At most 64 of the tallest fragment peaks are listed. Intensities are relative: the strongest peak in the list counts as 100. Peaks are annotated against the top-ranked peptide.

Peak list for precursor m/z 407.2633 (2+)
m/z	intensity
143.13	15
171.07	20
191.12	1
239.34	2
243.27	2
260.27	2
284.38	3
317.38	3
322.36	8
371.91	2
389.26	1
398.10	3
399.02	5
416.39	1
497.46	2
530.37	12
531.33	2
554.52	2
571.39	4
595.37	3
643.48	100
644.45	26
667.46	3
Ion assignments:
143.13 → a2
171.07 → b2
260.27 → y2
284.38 → b3
317.38 → y3
322.36 → y6++
371.91 → y7++
497.46 → b5
530.37 → y5
531.33 → y5 iso1
554.52 → b6
643.48 → y6
644.45 → y6 iso1
667.46 → b7
ID: AVINVGLK
Confidence in the match: very high, 99%
PTMs: none
Precursor mass error: +0.1 ppm
Matched intensity: 90%
Measured neutral mass: 812.512 Da
Order taken from the database: N4-V5

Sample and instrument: The study's record names Bathymodiolus thermophilus and Bathymodiolus azoricus. Sample details: material: gill tissue. For digestion, trypsin was used. MS2 resolution: low (0.5 m/z tolerance).